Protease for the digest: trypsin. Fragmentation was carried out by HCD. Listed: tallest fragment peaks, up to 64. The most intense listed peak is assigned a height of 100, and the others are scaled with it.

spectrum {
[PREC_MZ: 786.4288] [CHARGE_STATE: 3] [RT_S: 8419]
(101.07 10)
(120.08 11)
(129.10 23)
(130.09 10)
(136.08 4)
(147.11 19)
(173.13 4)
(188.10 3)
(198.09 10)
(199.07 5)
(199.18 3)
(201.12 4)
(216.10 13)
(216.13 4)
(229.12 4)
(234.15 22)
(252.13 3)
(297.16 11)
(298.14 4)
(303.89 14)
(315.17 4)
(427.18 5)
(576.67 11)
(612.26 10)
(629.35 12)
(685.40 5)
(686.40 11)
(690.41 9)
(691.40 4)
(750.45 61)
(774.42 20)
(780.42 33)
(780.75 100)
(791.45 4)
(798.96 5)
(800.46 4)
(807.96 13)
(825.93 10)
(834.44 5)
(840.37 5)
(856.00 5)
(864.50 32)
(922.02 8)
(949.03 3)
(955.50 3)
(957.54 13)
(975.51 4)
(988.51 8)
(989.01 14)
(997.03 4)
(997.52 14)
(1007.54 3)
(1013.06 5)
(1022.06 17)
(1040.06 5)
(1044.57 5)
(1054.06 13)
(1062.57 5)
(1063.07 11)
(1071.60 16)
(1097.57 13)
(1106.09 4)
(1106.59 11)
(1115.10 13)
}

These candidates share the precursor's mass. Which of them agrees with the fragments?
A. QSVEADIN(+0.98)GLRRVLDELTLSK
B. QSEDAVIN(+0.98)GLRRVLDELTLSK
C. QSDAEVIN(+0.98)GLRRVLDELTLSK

A, QSVEADIN(+0.98)GLRRVLDELTLSK.

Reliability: secure, 99%
Fragment assignments:
101.07  a1+
129.10  y1-H2O+
130.09  y1-NH3+
147.11  y1+
173.13  int. LS-CO
188.10  a2+
198.09  b2-H2O+
199.07  b2-NH3+
201.12  int. LS
216.10  b2+
216.13  y2-H2O+
229.12  int. VE
234.15  y2+
297.16  b3-H2O+
298.14  b3-NH3+
315.17  b3+
427.18  b4-NH3+
612.26  b6-H2O+
690.41  y6+
750.45  y13++
780.42  prec-H2O+++
780.75  prec-NH3+++
798.96  y14-H2O++
807.96  y14++
825.93  b15-NH3++
834.44  b15++
840.37  b8-H2O+
856.00  y15-NH3++
864.50  y15++
922.02  y16++
949.03  y17-NH3++
955.50  b17++
957.54  y17++
997.03  b18-H2O++
997.52  b18-NH3++
1013.06  y18-H2O++
1022.06  y18++
1054.06  b19-NH3++
1062.57  b19++
1063.07  y19-NH3++
1071.60  y19++
1097.57  b20-NH3++
1106.09  b20++
1106.59  y20-NH3++
1115.10  y20++